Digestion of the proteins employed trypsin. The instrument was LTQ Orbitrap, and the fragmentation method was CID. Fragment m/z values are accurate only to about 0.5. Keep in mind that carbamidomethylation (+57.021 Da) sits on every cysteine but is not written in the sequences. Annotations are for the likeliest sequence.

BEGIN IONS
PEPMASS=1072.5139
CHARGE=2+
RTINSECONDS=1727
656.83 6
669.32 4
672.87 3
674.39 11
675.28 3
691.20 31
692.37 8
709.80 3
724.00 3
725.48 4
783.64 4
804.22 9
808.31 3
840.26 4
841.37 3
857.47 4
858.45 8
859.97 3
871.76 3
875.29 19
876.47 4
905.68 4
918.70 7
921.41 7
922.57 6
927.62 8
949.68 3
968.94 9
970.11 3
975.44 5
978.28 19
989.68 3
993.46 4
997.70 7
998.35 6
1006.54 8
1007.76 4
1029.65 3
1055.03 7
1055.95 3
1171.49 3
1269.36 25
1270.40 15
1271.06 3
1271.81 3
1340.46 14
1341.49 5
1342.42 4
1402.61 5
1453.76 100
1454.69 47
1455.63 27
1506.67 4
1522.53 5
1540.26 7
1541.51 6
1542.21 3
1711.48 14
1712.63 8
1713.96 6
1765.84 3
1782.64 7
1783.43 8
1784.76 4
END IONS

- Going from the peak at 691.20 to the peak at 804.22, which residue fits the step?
  Delta = 113.02; match: leucine or isoleucine (L/I) (residue mass 113.08).

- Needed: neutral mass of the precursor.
  Take the m/z, subtract 1.00728, multiply what remains by 2, and you get 2143.013 Da.

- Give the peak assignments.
  691.20,y8
804.22,y9
875.29,y10
1402.61,y14
1269.36,b11
1340.46,b12
1453.76,b13
1711.48,b16
1782.64,b17
927.62,b18++
978.28,b19++
1006.54,b20++
1522.53,b14-H2O
968.94,b19-H2O++
692.37,y8 13C
876.47,y10 13C
1270.40,b11 13C
1341.49,b12 13C
1454.69,b13 13C
1712.63,b16 13C

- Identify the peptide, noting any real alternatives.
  {"YLSYSGAQHYVAISGNAATGN": "99%"}

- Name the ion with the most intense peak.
  The ion at m/z 1453.76 is b13, corresponding to the first 13 residues (YLSYSGAQHYVAI), charge 1+.